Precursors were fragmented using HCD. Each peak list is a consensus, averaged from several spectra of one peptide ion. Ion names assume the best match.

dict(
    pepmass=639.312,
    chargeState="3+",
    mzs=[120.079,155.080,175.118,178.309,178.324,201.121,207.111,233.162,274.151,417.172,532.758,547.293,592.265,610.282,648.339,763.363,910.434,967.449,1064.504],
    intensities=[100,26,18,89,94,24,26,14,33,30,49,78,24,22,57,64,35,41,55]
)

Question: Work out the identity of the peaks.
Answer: y(1) 175.118, y(4) 547.293, y(4)(2+) 274.151, y(5) 648.339, y(6) 763.363, y(7) 910.434, y(8) 967.449, y(9) 1064.504, y(9)(2+) 532.758, b(5) 610.282, b(5)-18 592.265, a(2) 207.111, int PG 155.080, int PGFD 417.172, Imm-F 120.079

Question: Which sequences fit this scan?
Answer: FSFIDIEPGFDTPQFR
P(correct): 99%

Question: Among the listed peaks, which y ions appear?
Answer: y1, y4, y5, y6, y7, y8 and y9.

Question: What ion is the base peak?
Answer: That peak, m/z 120.079, is Imm-F: the immonium ion of phenylalanine.